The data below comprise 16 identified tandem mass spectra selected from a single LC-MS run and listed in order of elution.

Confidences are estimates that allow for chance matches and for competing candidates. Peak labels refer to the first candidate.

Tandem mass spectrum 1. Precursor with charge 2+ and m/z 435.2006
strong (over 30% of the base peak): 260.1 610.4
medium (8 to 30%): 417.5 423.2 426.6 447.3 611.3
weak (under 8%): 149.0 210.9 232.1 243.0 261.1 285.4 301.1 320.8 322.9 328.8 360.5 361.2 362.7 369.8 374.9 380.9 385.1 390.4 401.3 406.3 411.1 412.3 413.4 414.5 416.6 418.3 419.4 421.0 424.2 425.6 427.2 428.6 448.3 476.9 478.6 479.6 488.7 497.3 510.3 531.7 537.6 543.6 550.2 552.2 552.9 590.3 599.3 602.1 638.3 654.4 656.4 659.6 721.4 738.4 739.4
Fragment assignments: y5 = 610.4; b2 = 260.1; prec-18(2+) = 426.6; y4 = 447.3; y5+i = 611.3; b3 = 423.2; y6 = 738.4; b2-17 = 243.0; y6(2+) = 369.8; b3+i = 424.2; y4+i = 448.3; y6+i = 739.4
Leading candidate: MQYSQGR
Estimated confidence: 99%
Order not shown by the fragments: S4-R7

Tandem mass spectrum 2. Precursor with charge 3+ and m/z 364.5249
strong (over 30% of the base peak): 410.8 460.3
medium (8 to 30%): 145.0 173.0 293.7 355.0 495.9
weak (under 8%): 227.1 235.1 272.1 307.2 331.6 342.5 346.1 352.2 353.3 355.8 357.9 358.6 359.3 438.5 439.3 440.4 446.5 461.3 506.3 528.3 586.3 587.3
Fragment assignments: y8(2+) = 460.3; y7(2+) = 410.8; y9(2+) = 495.9; b2 = 173.0; y5(2+) = 293.7; a2 = 145.0; y6-18(2+) = 353.3; y5 = 586.3; b5 = 506.3; y5+i = 587.3
Leading candidate: TAVPHPQADR
Estimated confidence: 90%
Order not shown by the fragments: P4-H5, P6-R10

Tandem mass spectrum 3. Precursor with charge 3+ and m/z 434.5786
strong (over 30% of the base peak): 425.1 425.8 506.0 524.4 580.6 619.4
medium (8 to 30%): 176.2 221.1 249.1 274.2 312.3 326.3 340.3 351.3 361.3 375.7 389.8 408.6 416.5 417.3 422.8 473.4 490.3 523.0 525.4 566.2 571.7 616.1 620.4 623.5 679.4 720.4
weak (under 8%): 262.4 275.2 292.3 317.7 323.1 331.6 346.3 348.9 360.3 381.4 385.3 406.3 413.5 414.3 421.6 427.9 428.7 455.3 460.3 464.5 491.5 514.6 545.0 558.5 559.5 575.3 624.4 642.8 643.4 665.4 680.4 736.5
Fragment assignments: y10(2+) = 580.6; y4 = 524.4; y5 = 623.5; b8(2+) = 389.8; y11(2+) = 616.1; b7 = 679.4; b7(2+) = 340.3; b6 = 566.2; y5(2+) = 312.3; y4+i = 525.4; b4 = 351.3; b4(2+) = 176.2; y3 = 361.3; y5+i = 624.4; b7+i = 680.4; y9(2+) = 545.0; y6 = 736.5
Leading candidate: AAAHSQIVYLTK
Estimated confidence: 99%
Order not shown by the fragments: S5-Q6, L10-K12

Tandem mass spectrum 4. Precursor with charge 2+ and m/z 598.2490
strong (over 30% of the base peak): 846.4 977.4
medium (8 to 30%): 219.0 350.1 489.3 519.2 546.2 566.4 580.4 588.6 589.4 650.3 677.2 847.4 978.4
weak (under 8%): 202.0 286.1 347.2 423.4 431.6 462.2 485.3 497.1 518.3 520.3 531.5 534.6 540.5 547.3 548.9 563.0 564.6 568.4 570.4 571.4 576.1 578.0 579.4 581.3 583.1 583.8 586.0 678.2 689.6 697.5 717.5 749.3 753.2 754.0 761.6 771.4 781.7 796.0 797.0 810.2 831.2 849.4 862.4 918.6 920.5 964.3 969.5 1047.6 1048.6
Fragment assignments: y8 = 846.4; y9 = 977.4; y9(2+) = 489.3; y8+i = 847.4; y5 = 519.2; b3 = 350.1; y6 = 650.3; prec-18(2+) = 589.4; b6 = 677.2; b2 = 219.0; b5 = 546.2; y9+i = 978.4; y5+i = 520.3; y7 = 749.3; b9 = 964.3; b8 = 849.4; b6+i = 678.2; y4 = 462.2; y3 = 347.2; b5+i = 547.3; b8-18 = 831.2
Leading candidate: AM(ox)MPVMGDDGR
Estimated confidence: 99%
Order not shown by the fragments: A1-M2, G10-R11

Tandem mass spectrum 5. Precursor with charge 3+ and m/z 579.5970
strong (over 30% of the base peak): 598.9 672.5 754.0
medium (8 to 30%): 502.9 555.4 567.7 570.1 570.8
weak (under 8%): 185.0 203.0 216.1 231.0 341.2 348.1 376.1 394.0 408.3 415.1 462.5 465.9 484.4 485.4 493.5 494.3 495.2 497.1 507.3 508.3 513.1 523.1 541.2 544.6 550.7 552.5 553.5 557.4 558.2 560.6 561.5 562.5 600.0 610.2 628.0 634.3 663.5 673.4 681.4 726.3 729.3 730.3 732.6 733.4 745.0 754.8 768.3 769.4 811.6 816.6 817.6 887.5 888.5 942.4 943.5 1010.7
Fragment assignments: y13(2+) = 754.0; y12(2+) = 672.5; y11(2+) = 598.9; y10(2+) = 555.4; y13(3+) = 502.9; b3 = 394.0; b4 = 541.2; b2 = 231.0; b4-18 = 523.1; b5 = 628.0; a2 = 203.0
Leading candidate: DDYFSGQSQSSPYKK
Estimated confidence: 90%
Order not shown by the fragments: G6-K15

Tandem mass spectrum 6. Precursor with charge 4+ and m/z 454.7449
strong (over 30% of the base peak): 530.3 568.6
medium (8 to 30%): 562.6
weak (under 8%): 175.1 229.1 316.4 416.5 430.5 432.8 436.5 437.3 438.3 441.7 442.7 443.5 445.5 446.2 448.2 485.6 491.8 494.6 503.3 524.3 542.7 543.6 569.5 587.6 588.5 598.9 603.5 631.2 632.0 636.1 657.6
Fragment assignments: y15(3+) = 568.6; y14(3+) = 530.3; y15-18(3+) or y15-17(3+) = 562.6; b2 = 229.1
Leading candidate: IDDNTRIEIDKSAIGR
Estimated confidence: 99%
Order not shown by the fragments: D3-R16

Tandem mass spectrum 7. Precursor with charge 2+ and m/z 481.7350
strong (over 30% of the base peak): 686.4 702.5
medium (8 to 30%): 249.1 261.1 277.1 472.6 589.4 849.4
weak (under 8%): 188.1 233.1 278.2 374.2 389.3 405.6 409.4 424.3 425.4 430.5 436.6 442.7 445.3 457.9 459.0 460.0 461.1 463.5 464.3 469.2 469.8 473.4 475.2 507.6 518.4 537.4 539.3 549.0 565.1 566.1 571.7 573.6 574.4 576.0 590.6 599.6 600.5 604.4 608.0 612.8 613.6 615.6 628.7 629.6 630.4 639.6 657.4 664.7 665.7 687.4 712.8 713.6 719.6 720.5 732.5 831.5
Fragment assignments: y5 = 686.4; b5 = 702.5; a2 = 249.1; b2 = 277.1; prec-18(2+) = 472.6; y6 = 849.4; y2 = 261.1; y6-18 = 831.5; y5+i = 687.4
Leading candidate: IYFDYNK
Estimated confidence: 95%
Order not shown by the fragments: F3-Y5, N6-K7

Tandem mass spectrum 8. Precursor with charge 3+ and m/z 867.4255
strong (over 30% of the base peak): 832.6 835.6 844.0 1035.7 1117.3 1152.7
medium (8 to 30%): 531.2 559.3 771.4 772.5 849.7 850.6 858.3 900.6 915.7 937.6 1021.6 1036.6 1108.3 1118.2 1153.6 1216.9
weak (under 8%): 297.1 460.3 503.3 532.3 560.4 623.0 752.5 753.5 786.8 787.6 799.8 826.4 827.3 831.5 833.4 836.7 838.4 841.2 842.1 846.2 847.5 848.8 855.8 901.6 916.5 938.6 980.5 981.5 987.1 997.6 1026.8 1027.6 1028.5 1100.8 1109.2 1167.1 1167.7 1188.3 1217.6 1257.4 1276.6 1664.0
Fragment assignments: y18(2+) = 1035.7; y19(2+) = 1117.3; y23(3+) = 844.0; y14(2+) = 832.6; y20(2+) = 1152.7; y22(2+) = 1216.9; b20(2+) = 1021.6; y6 = 771.4; y4 = 559.3; b18(2+) = 915.7; b10 = 937.6; b6 = 531.2; y6+i = 772.5; y7 = 900.6; y19-18(2+) or b21(2+) = 1108.3; y8 = 1028.5; b10+i = 938.6; y21(2+) = 1188.3; b4 = 297.1; y4+i = 560.4; y7+i = 901.6; b17-18(2+) = 842.1; a6 = 503.3; b6+i = 532.3; b13(2+) = 623.0; y17(2+) = 987.1
Leading candidate: APGAAYPTAHPPLAEQQEPDC(pam)PIR
Estimated confidence: 99%
Order not shown by the fragments: T8-H10, P11-L13, A14-Q16, P19-D20, C21-R24

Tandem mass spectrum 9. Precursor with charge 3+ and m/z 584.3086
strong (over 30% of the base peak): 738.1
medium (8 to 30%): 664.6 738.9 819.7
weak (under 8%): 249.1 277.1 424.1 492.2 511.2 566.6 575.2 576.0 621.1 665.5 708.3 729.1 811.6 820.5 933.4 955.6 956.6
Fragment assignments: y14(2+) = 738.1; y13(2+) = 664.6; y15(2+) = 819.7; y12(2+) = 621.1; a2 = 249.1; b2 = 277.1; y14-18(2+) = 729.1; b11(2+) = 575.2; b4 = 511.2
Leading candidate: LYFSGAIEVAPDKQGR
Estimated confidence: 90%
Order not shown by the fragments: G5-P11, D12-R16

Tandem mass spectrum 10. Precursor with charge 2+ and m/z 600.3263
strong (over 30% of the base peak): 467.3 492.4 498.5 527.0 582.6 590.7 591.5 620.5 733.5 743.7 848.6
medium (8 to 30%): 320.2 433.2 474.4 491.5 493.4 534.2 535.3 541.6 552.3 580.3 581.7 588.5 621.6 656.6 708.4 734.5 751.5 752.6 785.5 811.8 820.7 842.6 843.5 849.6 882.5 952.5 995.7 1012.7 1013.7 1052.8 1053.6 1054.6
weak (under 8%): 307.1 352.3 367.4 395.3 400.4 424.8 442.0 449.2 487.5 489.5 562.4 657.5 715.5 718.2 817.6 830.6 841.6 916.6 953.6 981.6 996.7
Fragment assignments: y8(2+) = 498.5; y4 = 492.4; y9(2+) = 527.0; prec-18(2+) = 591.5; y6 = 733.5; y7 = 848.6; y5 = 620.5; b4 = 467.3; b5 = 580.3; y7+i = 849.6; y6+i = 734.5; b9 = 1053.6; a5 = 552.3; y4+i = 493.4; b6 = 708.4; y8 = 995.7; b8 = 952.5; y4-18 = 474.4; y5+i = 621.6; b9+i = 1054.6; y9 = 1052.8; y6(2+) = 367.4; b8+i = 953.6; y6-18 = 715.5; y3 = 395.3; y7-18 = 830.6; y7(2+) = 424.8; y8+i = 996.7; b5-18 = 562.4; b4-18 = 449.2; b3 = 352.3
Leading candidate: FGFDLKPFTK
Estimated confidence: 99%
Order not shown by the fragments: none

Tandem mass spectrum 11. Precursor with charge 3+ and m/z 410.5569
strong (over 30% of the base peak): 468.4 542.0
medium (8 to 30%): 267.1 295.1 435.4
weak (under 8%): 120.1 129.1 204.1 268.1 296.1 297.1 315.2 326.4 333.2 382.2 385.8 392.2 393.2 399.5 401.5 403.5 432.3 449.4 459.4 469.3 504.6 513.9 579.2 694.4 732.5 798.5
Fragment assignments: y8(2+) = 468.4; y9(2+) = 542.0; a2 = 267.1; b2 = 295.1; y3 = 333.2; y2 = 204.1; y4 = 432.3; y3-18 = 315.2; y6 = 694.4; b6 = 798.5; b7(2+) = 449.4; b8(2+) = 513.9; y8-18(2+) = 459.4
Leading candidate: FFLKDFVEGK
Estimated confidence: 99%
Order not shown by the fragments: L3-K4, D5-F6, G9-K10

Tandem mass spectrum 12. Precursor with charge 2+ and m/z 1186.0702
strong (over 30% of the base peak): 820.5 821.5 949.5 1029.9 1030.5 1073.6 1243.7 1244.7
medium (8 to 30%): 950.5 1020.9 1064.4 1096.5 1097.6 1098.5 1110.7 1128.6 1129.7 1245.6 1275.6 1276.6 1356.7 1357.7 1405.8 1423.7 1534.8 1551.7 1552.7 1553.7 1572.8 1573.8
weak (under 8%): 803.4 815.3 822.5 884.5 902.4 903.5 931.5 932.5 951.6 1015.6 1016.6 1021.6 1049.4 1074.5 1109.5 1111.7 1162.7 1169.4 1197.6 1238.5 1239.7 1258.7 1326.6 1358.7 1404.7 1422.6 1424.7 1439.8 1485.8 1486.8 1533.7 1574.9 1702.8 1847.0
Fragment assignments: y18(2+) = 1029.9; y7 = 820.5; y8 = 949.5; y10 = 1243.7; y9 = 1096.5; b14 = 1551.7; y20(2+) = 1129.7; y11 = 1356.7; b11 = 1128.6; y13 = 1572.8; b12 = 1275.6; b11-18 = 1110.7; b13 = 1422.6; y8-18 = 931.5; b14-18 = 1533.7; b10 = 1015.6; b10+i = 1016.6; b11-18+i = 1111.7; b13-18 = 1404.7; y7-17 = 803.4; b12-17 = 1258.7; y12 = 1485.8
Leading candidate: LISPDGSESELFFEPYQDGLK
Estimated confidence: 90%
Order not shown by the fragments: I2-S3, P4-E8, P15-K21

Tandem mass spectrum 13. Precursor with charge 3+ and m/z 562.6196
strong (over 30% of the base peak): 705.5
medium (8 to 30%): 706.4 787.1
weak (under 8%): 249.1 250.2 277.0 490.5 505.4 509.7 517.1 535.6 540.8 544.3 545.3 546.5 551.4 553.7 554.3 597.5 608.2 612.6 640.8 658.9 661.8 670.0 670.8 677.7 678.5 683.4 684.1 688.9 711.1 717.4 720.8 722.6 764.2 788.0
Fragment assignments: y12(2+) = 705.5; y13(2+) = 787.1; a2 = 249.1; y11(2+) = 670.0; b2 = 277.0; b11-18(2+) = 640.8; y10(2+) = 612.6
Leading candidate: LYADIEEMFADLKK
Estimated confidence: 90%
Order not shown by the fragments: I5-K14

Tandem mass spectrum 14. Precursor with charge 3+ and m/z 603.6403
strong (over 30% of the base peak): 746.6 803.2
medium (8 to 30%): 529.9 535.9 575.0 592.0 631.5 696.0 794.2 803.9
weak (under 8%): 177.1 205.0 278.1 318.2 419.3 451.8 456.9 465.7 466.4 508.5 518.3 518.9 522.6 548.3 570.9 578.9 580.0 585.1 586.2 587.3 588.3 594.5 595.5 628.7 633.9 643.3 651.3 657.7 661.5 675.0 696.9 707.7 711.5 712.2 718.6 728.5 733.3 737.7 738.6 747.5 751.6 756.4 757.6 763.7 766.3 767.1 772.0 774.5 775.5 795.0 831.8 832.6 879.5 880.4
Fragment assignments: y13(2+) = 803.2; y12(2+) = 746.6; y13-18(2+) = 794.2; y11(2+) = 696.0; y13(3+) = 535.9; y9(2+) = 575.0; y10(2+) = 631.5; b8(2+) = 465.7; y7 = 879.5; b2 = 205.0; b10(2+) = 580.0; y5 = 651.3; b3 = 318.2; b7 = 774.5; a2 = 177.1; b6 = 661.5; b4 = 419.3; y7+i = 880.4; b7+i = 775.5
Leading candidate: GFLTELIRLDDEEMK
Estimated confidence: 99%
Order not shown by the fragments: G1-F2, L9-D10, D11-K15

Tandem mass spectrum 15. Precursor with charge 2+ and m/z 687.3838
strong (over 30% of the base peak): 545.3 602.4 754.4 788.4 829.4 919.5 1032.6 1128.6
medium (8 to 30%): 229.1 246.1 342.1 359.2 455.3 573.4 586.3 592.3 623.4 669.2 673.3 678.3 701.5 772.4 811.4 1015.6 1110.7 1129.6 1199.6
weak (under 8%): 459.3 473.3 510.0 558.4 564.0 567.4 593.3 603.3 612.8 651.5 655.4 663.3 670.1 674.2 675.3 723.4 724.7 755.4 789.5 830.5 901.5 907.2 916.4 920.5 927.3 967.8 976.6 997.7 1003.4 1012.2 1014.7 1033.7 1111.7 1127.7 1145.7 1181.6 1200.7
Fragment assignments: y5 = 602.4; y7 = 788.4; y4 = 545.3; y8 = 919.5; y9 = 1032.6; b7-18 = 754.4; b10 = 1128.6; b8 = 829.4; y6 = 701.5; b5 = 586.3; b11 = 1199.6; b3 = 342.1; y3 = 359.2; b9 = 1015.6; b6 = 673.3; b4 = 455.3; b7 = 772.4; b8-18 = 811.4; y10(2+) = 573.4; y2 = 246.1; prec-18(2+) = 678.3; b10-18 = 1110.7; b10+i = 1129.6; b2 = 229.1; b8+i = 830.5; y9+i = 1033.7; y8+i = 920.5; b6-18 = 655.4; y7+i = 789.5; y5+i = 603.3; b7-18+i = 755.4; b11+i = 1200.7; y10-18 = 1127.7; b10-18+i = 1111.7; y8-18 = 901.5; y10 = 1145.7; b6+i = 674.2; a5 = 558.4; b11-18 = 1181.6
Leading candidate: DLILMSVGWLAR
Estimated confidence: 99%
Order not shown by the fragments: D1-L2

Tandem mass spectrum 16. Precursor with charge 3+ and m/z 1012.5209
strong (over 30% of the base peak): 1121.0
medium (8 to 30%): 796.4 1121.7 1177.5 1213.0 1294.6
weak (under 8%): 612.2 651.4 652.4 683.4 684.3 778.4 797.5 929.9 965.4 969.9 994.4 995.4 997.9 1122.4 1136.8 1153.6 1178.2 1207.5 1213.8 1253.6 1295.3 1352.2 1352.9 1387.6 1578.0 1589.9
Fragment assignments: y21(2+) = 1121.0; y22(2+) = 1177.5; y23(2+) = 1213.0; b7 = 796.4; y24(2+) = 1294.6; y25(2+) = 1352.2; b6 = 683.4; y17(2+) = 929.9; y5 = 651.4; b7+i = 797.5; y26(2+) = 1387.6; y18(2+) = 965.4; b5 = 612.2; y5+i = 652.4; b6+i = 684.3
Leading candidate: DFADYALPLTAGGFIYLAGSDLIPELHR
Estimated confidence: 90%
Order not shown by the fragments: D1-F2, P8-T10, G12-I23, P24-R28

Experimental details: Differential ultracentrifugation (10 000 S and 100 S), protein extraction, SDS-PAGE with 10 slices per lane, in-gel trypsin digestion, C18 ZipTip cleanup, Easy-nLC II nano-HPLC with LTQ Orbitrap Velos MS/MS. Protease used: trypsin. These are CID spectra acquired on LTQ Orbitrap Velos. MS2 resolution: low (0.5 m/z tolerance).